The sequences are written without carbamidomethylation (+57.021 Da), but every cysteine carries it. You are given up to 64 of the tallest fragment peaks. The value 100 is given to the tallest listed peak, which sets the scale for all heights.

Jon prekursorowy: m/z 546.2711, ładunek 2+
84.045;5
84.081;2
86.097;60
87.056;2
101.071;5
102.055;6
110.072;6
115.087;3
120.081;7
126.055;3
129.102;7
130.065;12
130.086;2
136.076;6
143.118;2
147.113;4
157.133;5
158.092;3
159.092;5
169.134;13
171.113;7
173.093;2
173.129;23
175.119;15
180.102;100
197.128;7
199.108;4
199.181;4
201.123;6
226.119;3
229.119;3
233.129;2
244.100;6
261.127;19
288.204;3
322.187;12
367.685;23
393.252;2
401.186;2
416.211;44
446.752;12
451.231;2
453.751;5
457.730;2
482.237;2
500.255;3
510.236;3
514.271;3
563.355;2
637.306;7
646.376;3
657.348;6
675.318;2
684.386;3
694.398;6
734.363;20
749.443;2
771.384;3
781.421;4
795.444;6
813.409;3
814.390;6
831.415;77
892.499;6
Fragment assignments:
175.119 → y_1 +R
322.187 → y_2 +F
451.231 → y_3 +E
637.306 → y_4 +W
734.363 → y_5 +P
367.685 → y_5(2+)
831.415 → y_6 +P
416.211 → y_6(2+)
261.127 → b_2 +LM(ox)
158.092 → y_1-17
813.409 → y_6-18
814.390 → y_6-17
197.128 → b_2-64
233.129 → a_2
514.271 → precursor-64(2+)
510.236 → PPWE internal
84.045 → immonium E-18
86.097 → immonium L/I
102.055 → immonium E
120.081 → immonium F
159.092 → immonium W
Peptide candidates:
#1 LM(ox)PPWEFR (prob. 0.99)
Elemental formula: C52H74N12O12S | Precursor error: +0.6 ppm | Bond coverage: 6 of 7 | Protein match: Cytochrome bc1 complex cytochrome b subunit (qcrB, Q0RFJ4) | Protein's organism: Frankia alni | Precursor neutral mass: 1090.528 Da

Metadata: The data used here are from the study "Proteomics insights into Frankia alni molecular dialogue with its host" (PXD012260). The material is from Frankia alni ACN14a. Sample details: strain: ACN14a. Peptides were generated by digestion with trypsin. MS instrument: Q Exactive.